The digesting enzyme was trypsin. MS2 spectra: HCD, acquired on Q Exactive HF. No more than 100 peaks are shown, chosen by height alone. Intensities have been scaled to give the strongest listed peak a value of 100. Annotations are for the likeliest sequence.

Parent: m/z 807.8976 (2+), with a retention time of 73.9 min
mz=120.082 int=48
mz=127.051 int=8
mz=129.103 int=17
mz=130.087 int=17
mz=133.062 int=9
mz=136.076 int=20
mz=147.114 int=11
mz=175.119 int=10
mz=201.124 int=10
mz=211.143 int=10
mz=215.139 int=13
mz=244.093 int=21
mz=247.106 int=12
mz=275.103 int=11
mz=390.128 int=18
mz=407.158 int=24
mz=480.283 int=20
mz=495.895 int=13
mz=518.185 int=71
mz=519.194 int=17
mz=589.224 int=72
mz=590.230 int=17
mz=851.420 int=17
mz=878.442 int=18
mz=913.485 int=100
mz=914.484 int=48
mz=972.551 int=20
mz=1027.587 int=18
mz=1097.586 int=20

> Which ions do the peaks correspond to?
y(1)+ 147.114, y(4)+ 480.283, y(8)+ 913.485, y(10)+ 1097.586, b(2)+ 275.103, b(3)+ 390.128, b(4)+ 518.185, b(5)+ 589.224, y(1)-H2O+ 129.103, y(1)-NH3+ 130.087, a(2)+ 247.106, int. IS 201.124, int. DQ 244.093, int. YDQ 407.158, immonium F 120.082, immonium Y 136.076, b(5)+ isotope 590.230, y(8)+ isotope 914.484

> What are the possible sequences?
[-17.0265]-QYDQAISAFQSFVK 0.99

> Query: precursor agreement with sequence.
The calculated m/z equals 807.8936; accordingly, the error equals +5.0 ppm.

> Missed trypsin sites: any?
No site was missed.